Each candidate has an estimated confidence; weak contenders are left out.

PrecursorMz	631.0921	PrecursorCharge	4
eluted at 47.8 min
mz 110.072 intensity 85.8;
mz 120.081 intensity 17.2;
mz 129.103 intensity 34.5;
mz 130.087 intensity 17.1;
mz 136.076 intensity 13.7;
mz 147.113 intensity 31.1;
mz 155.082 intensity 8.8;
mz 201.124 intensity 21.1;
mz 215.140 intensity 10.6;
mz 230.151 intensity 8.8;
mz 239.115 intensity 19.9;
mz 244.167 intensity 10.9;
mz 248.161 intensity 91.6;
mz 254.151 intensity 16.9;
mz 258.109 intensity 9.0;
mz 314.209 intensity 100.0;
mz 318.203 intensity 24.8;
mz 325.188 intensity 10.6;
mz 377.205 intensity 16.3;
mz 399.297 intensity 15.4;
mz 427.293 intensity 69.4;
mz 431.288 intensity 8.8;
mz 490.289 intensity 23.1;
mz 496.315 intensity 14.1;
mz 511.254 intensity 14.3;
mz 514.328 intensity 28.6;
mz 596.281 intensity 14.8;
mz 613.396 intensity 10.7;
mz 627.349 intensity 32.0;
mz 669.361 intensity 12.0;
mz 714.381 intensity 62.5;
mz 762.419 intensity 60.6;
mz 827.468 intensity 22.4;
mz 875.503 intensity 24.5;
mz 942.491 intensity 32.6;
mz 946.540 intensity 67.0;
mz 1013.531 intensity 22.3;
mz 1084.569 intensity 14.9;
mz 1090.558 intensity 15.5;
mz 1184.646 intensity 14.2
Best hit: RLTLYDIAHTPGVAADLSHIETK (near certain)
Calculated monoisotopic mass: 2520.3336 Da; Mass error: +2.2 ppm; Bond coverage: 14 of 22; From protein: Malate dehydrogenase, mitochondrial (MDH2, P40926); Location: 52-74; Taxon: Homo sapiens; Observed mass: 2520.339 Da
Peak labels: 147.113 (y1), 248.161 (y2), 377.205 (y3), 490.289 (y4), 627.349 (y5), 714.381 (y6), 827.468 (y7), 942.491 (y8), 1013.531 (y9), 1084.569 (y10), 669.361 (y13++), 762.419 (b6), 875.503 (b7), 946.540 (b8), 1184.646 (b10), 129.103 (y1-H2O), 130.087 (y1-NH3), 230.151 (y2-H2O), 155.082 (internal PG), 201.124 (internal LS), 215.140 (internal LT), 239.115 (internal HT), 254.151 (internal PGV), 258.109 (internal AAD), 325.188 (internal PGVA), 511.254 (internal PGVAAD), 110.072 (imm H), 136.076 (imm Y)

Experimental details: Derived from Homo sapiens. The sample: clinical group: histologically normal; time: adult; material: B cells; extract: basic reversed-phase peptide fractionation; method: basic reversed-phase fractionation, LTQ Orbitrap Velos; fraction: 03. Fragmentation by HCD.